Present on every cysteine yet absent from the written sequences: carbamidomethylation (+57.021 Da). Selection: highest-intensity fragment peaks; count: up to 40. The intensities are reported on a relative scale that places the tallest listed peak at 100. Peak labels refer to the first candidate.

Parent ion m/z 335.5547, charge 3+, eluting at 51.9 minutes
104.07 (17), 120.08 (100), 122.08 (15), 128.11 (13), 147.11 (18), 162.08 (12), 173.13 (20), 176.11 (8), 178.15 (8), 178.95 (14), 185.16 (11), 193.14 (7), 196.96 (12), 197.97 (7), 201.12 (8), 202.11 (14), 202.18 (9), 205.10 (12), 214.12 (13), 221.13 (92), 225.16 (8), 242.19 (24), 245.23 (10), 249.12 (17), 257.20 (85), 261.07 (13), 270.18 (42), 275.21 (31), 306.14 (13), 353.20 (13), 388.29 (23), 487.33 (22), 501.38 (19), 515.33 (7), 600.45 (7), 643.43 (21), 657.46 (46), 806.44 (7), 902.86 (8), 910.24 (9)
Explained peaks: imm F (120.08); y1 (147.11); a2 (173.13); b2 (201.12); y2-H2O (257.20); GVI internal (270.18); y2 (275.21); TFG internal (306.14); y3 (388.29); y4 (501.38); y5 (600.45); y6 (657.46)
Putative IDs:
1. VTFGVILKK (0.99)
Precursor error: -0.7 ppm
Protein: Protein MCM10 homolog (MCM10, Q7L590)
Position in protein: 295-303
Protein's organism: Homo sapiens
Neutral mass: 1003.642 Da
Order not shown by the fragments: V1-T2

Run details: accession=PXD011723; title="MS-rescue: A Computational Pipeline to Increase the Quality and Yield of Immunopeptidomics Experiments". The sample was taken from Homo sapiens. The sample: strain: Jurkat; material: cells; health: T-cell acute lymphoblastic leukemia; treatment: lysis with Triton X-100; dose: 0.113% (w/v); detergent concentration: high relative to critical micelle concentration; extract: HLA class I immunoprecipitation (W6/32); fraction: pooled odd fractions. Protease treatment was omitted before the peptides were measured. Mass spectrometer used: Orbitrap Fusion Lumos.